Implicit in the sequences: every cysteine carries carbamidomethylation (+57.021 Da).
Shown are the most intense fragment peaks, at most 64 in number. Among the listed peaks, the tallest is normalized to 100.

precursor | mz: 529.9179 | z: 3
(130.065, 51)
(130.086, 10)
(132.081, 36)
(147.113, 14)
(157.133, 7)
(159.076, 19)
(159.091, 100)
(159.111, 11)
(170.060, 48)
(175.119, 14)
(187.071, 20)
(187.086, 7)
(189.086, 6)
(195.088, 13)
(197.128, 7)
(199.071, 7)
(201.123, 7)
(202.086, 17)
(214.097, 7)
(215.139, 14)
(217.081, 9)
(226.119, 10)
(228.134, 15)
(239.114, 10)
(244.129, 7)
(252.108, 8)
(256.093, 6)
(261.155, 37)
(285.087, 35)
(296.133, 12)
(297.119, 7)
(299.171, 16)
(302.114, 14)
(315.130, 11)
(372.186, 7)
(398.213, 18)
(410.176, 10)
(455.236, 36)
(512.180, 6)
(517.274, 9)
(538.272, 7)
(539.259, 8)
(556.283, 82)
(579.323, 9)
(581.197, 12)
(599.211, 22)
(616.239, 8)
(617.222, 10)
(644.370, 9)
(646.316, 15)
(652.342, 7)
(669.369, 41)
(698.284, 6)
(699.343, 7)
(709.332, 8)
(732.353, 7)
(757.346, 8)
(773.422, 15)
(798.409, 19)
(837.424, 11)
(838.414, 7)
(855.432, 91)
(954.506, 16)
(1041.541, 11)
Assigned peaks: 130.086 is y1-NH3 | 147.113 is y1 | 159.076 is internal-TG | 159.091 is W immonium | 187.071 is internal-GE | 189.086 is internal-DT-CO | 195.088 is internal-GH | 197.128 is internal-IT-H2O | 199.071 is internal-DT-H2O | 215.139 is internal-IT | 217.081 is internal-DT | 244.129 is y2-NH3 | 252.108 is internal-HN | 261.155 is y2 | 296.133 is internal-TGH | 302.114 is b2 | 398.213 is y3 | 410.176 is internal-TGHN | 455.236 is y4 | 538.272 is y5-H2O | 539.259 is y5-NH3 | 556.283 is y5 | 616.239 is b6-H2O | 652.342 is y6-NH3 | 669.369 is y6 | 798.409 is y7 | 837.424 is y8-H2O | 855.432 is y8 | 954.506 is y9
Candidate: WDTGSSVGEITGHNK
How sure: confident
Competing matches: none in contention
PTMs: none
Formula: C67H102N20O25
Monoisotopic mass: 1586.7325 Da
Mass error: -0.4 ppm
Matched intensity: 57%
Bond coverage: 10 of 14
Observed mass: 1586.732 Da
Peptide ends: one end was not made by the enzyme
Order taken from the database: W1-D2, T3-S6

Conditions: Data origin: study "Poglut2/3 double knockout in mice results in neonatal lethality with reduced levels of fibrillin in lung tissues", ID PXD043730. Source organism: Mus musculus. The enzyme used for digestion was trypsin. Precursors were fragmented using HCD; instrument: Q Exactive.